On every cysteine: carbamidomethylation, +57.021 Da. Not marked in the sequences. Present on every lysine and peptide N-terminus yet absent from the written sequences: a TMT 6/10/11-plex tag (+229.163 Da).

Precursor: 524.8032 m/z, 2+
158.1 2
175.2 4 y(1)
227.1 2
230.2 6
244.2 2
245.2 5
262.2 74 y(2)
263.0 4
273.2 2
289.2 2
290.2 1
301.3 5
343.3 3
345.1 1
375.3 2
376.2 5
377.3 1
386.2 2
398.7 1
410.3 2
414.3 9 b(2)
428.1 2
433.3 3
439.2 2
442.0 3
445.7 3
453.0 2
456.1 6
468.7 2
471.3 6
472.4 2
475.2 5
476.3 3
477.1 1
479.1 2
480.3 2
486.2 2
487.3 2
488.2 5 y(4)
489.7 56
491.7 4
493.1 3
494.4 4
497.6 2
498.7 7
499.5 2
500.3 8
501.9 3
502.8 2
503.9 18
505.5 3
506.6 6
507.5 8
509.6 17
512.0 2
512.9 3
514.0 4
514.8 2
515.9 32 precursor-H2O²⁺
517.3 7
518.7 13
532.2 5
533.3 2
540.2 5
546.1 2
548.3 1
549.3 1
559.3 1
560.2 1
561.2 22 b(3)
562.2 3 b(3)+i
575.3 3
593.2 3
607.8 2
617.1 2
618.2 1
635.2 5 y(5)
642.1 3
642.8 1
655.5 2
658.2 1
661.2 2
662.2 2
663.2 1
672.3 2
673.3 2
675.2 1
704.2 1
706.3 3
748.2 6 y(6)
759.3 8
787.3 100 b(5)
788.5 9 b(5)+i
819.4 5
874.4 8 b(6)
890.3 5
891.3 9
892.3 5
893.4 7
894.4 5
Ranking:
  ALFPESR (0.95)
Modified residues: only the fixed ones
Theoretical neutral mass: 1047.5916 Da
Precursor error: +0.2 ppm
Backbone bonds with an ion: 5 of 6
From protein: Chromosome alignment-maintaining phosphoprotein 1 (Champ1, Q8K327)
Position in protein: 539-545
Species: Mus musculus
Order not fixed by the main ion series: P4-E5

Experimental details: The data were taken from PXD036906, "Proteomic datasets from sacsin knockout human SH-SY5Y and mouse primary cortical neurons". Source organism: Mus musculus. The digestion used trypsin. Fragmentation technique: CID. Fragment tolerance: 0.5 m/z.